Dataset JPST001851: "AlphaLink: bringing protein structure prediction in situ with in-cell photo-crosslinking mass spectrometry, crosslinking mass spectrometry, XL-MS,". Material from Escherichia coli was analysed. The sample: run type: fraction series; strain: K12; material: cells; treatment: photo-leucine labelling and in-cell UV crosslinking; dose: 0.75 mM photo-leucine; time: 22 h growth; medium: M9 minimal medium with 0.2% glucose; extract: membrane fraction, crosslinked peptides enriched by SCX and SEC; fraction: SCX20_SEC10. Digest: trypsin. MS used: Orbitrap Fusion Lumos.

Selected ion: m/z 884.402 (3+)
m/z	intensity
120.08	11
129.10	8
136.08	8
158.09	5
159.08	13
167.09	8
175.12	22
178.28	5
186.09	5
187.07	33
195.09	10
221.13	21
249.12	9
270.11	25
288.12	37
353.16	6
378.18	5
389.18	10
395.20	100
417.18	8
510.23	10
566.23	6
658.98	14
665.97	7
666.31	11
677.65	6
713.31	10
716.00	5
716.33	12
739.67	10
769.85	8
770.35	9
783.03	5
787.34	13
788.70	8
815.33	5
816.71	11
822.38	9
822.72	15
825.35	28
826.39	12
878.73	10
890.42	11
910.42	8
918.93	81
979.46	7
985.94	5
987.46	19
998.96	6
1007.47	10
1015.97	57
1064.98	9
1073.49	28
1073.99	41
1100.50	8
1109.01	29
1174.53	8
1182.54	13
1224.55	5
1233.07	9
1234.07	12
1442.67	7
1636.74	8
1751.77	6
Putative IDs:
1. GETFADGHGQLLNTNRDWEDGYR	0.99
PTMs: none
Elemental formula: C113H163N35O40
Calculated mass: 2650.1797 Da
Intensity explained: 82%
Backbone bonds with an ion: 15 of 22
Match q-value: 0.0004
Protein's organism: Escherichia coli
Observed mass: 2650.184 Da
Order taken from the database: G1-E2, N13-D17, W18-E19, G21-Y22
Peak identities: 395.20 = y3, 918.93 = y15++, 1015.97 = y17++, 1073.99 = y18++ 13C, 288.12 = b3, 187.07 = b2, 1109.01 = y19++, 1073.49 = y18++, 825.35 = y6, 270.11 = b3-H2O, 175.12 = y1, 221.13 = internal TF-CO, 987.46 = y16++, 822.72 = y21+++ 13C, 787.34 = a8, 1182.54 = y20++, 159.08 = a2, 826.39 = y13++, 120.08 = imm(F), 890.42 = y14++, 713.31 = y11++, 510.23 = y4, 1007.47 = y17-NH3++, 878.73 = p-NH3+++, 195.09 = internal GH, 249.12 = internal TF, 1064.98 = y18-NH3++, 822.38 = y21+++, 1233.07 = y21++, 770.35 = y12++ 13C, 136.08 = imm(Y), 769.85 = y12++, 167.09 = internal GH-CO, 910.42 = y15-NH3++, 417.18 = b4-H2O, 788.70 = y20+++, 1100.50 = y19-NH3++, 158.09 = y1-NH3, 815.33 = b8, 1224.55 = y21-NH3++, 186.09 = internal GQ, 378.18 = y3-NH3